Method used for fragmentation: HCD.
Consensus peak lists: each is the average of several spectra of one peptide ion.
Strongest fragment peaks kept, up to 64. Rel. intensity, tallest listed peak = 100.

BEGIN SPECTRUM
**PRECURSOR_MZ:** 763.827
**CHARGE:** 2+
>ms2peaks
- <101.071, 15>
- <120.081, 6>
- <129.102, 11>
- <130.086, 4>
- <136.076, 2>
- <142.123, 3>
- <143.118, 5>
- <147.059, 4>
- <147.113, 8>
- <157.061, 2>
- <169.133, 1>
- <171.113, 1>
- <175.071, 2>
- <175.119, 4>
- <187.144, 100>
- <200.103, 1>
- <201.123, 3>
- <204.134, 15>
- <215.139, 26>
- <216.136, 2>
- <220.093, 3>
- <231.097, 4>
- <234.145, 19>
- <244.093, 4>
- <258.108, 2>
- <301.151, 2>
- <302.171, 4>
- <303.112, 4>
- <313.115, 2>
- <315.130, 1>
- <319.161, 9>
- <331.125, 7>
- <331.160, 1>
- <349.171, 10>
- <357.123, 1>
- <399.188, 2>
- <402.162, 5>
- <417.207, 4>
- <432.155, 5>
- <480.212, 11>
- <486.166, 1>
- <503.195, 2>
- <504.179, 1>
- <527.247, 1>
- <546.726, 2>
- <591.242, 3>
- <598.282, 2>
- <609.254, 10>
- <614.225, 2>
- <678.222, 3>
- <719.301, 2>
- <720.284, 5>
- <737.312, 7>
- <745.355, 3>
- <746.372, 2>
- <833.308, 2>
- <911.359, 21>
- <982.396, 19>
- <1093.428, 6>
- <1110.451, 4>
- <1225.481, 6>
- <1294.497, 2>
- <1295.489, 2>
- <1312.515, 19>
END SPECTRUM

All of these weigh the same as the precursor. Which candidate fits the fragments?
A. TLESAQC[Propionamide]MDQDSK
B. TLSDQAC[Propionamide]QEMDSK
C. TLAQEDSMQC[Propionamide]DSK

Select B (TLSDQAC[Propionamide]QEMDSK). Compare the matched b and y ions: 5 for A, 13 for B and 6 for C.

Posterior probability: 99%
Annotated peaks:
y1: 147.113
y2: 234.145
y3: 349.171
y4: 480.212
y5: 609.254
y6: 737.312
y7: 911.359
y8: 982.396
y9: 1110.451
y10: 1225.481
y11: 1312.515
b2: 215.139
b3: 302.171
y1-H2O: 129.102
y1-NH3: 130.086
y2-H2O: 216.136
y3-H2O: 331.160
y5-H2O: 591.242
y6-H2O: 719.301
y6-NH3: 720.284
y9-NH3: 1093.428
y9-H2O^2: 546.726
y11-H2O: 1294.497
y11-NH3: 1295.489
b4-H2O: 399.188
b5-H2O: 527.247
b6-H2O: 598.282
a2: 187.144
internal-QA: 200.103
internal-LS: 201.123
internal-DQ: 244.093
internal-QE: 258.108
internal-C[Propionamide]Q: 303.112
internal-SDQ-H2O: 313.115
internal-DQA: 315.130
internal-SDQ: 331.125
internal-SDQA: 402.162
internal-C[Propionamide]QE: 432.155
internal-AC[Propionamide]QE: 503.195
internal-QEMD: 504.179
imm. Q: 101.071